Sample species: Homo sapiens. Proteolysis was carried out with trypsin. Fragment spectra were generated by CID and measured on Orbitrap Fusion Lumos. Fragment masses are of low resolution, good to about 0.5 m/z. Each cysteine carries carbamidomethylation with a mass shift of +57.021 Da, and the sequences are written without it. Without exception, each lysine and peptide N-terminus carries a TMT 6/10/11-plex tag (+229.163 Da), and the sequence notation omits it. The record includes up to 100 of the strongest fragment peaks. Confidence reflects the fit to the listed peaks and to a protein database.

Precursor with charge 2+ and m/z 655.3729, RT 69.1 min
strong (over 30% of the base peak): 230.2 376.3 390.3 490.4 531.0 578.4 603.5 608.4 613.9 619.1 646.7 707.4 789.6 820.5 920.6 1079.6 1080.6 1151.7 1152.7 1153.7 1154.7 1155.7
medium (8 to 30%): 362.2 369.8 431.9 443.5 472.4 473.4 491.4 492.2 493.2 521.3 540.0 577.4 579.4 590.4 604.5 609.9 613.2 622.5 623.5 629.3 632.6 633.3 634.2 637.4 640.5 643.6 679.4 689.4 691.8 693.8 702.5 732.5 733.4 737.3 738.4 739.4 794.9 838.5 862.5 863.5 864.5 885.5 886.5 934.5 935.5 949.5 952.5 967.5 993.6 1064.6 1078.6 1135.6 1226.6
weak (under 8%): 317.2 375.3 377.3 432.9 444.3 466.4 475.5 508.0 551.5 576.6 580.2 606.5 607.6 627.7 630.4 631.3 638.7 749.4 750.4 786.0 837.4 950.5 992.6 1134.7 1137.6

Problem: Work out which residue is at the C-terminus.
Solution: That is lysine (K).

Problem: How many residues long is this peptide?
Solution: It contains 7 residues.

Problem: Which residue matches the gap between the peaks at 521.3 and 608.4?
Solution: The gap is 87.1, which matches serine (S), residue mass 87.0.

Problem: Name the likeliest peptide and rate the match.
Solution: CMSVLNK - 99%

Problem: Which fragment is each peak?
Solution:
* 376.3 = y(1)
* 490.4 = y(2)
* 603.5 = y(3)
* 702.5 = y(4)
* 789.6 = y(5)
* 920.6 = y(6)
* 390.3 = b(1)
* 521.3 = b(2)
* 608.4 = b(3)
* 707.4 = b(4)
* 820.5 = b(5)
* 934.5 = b(6)
* 472.4 = y(2)-H2O
* 590.4 = b(3)-H2O
* 689.4 = b(4)-H2O
* 362.2 = a(1)
* 679.4 = a(4)
* 646.7 = precursor-H2O++
* 377.3 = y(1) isotope
* 604.5 = y(3) isotope
* 935.5 = b(6) isotope